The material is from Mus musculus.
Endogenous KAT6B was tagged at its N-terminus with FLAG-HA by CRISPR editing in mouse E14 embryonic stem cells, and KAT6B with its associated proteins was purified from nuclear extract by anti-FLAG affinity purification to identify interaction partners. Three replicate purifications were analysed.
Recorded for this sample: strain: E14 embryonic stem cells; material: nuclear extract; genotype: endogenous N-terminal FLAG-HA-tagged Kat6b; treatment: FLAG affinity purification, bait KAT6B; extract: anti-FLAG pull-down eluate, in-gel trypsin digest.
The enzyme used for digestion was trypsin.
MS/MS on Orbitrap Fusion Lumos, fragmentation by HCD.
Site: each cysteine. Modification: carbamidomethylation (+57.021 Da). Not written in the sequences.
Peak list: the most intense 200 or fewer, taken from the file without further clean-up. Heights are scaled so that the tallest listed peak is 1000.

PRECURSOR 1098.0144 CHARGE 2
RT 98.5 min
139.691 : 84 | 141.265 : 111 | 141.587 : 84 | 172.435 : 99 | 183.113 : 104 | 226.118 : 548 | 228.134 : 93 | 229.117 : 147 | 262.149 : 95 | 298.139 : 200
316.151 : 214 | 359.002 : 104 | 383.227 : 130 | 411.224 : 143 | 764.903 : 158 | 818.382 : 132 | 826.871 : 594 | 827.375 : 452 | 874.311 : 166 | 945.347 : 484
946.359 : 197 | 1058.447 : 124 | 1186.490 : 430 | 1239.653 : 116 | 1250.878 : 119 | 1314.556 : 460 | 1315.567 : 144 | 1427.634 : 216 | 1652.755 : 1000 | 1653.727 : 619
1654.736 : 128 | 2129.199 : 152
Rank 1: LDSLNPQLQQLACECYSR (prob. 0.99)
Molecular formula: C91H147N27O32S2 | Precursor mass error: -0.2 ppm | Bond coverage: 10 of 17 | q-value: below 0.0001 | Organism: Mus musculus | Residues whose order the peaks leave open: L1-D2, L4-N5, P6-Q7, C13-Y16, S17-R18
Annotation:
mz,ion
226.118,int PQ
228.134,int LN
229.117,b2
262.149,y2
298.139,b3-18
316.151,b3
411.224,b4-18
826.871,y13^2
827.375,y13^2+i
874.311,y6
945.347,y7
1058.447,y8
1186.490,y9
1314.556,y10
1315.567,y10+i
1427.634,y11
1652.755,y13